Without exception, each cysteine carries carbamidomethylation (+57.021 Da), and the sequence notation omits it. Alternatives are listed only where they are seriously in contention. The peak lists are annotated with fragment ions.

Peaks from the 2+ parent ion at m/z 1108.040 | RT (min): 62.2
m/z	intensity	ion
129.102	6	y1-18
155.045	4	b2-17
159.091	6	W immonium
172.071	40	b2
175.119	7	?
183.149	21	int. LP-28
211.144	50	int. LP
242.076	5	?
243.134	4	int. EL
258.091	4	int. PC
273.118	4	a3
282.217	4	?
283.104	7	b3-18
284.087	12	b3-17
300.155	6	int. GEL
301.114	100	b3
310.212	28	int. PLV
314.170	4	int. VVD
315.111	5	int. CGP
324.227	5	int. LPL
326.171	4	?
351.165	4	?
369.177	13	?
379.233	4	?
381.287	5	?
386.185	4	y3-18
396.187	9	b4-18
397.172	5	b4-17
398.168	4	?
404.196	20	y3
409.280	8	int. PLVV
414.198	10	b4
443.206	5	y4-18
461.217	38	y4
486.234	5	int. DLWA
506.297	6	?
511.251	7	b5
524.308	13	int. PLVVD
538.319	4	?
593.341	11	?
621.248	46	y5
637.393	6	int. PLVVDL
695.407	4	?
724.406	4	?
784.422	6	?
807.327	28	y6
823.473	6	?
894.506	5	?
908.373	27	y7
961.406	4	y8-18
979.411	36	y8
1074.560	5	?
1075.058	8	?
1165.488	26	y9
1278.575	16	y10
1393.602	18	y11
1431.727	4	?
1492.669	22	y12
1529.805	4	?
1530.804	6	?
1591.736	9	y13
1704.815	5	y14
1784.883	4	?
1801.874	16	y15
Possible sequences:
1. NGELPLVVDLWATWCGPCK - secure, 99%
PTMs: only the fixed ones
Chemical formula: C100H151N25O28S2
Calculated mass: 2214.0602 Da
Backbone bonds with an ion: 15 of 18
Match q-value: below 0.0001
Precursor neutral mass: 2214.065 Da
Order taken from the database: N1-G2, P17-K19

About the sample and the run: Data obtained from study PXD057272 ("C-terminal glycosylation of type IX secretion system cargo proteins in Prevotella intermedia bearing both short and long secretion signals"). Source organism: Prevotella intermedia ATCC 25611 = DSM 20706. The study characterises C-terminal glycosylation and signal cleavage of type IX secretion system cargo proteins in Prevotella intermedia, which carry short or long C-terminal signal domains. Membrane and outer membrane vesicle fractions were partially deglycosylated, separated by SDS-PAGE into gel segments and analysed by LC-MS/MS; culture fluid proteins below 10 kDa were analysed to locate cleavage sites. The protease here was trypsin. Acquisition was done on Orbitrap Fusion Lumos.